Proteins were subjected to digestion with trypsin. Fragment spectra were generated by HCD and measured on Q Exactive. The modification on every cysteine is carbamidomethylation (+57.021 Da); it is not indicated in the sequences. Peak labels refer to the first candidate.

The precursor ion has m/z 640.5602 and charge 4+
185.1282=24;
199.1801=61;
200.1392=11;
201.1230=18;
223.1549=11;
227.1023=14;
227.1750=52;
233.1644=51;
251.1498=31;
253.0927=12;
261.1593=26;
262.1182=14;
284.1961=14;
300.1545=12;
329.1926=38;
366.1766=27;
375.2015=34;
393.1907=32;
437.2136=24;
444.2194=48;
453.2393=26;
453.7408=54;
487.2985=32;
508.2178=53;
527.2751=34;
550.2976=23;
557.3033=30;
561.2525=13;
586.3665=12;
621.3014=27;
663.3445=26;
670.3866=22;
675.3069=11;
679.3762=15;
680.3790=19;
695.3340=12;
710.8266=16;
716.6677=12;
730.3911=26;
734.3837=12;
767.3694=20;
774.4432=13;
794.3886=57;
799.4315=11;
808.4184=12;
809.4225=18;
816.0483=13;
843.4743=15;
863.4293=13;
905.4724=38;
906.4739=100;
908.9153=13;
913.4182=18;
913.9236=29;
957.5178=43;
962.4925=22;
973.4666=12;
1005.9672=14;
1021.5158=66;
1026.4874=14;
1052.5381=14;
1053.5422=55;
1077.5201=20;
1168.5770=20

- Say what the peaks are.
  393.19: y3 | 508.22: y4 | 621.30: y5 | 734.38: y6 | 863.43: y7 | 1026.49: y8 | 816.05: y20 3+ | 185.13: b2 | 300.15: b3 | 550.30: b5 | 767.37: b13 2+ | 913.42: b15 2+ | 329.19: y3-CH4SO | 444.22: y4-CH4SO | 557.30: y5-CH4SO | 670.39: y6-CH4SO | 799.43: y7-CH4SO | 962.49: y8-CH4SO | 1077.52: y9-CH4SO | 913.92: b15 2+ isotope

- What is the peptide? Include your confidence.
  1. LADIHLQLDFDHDYELLDAM(ox)R (confidence 95%)
Probably mixed in: IFNLMEM(ox)VIR [z=2] - 261.16: b2 | 375.20: b3 | 663.34: y5 | 794.39: y6 | 1021.52: y8 | 1168.58: y9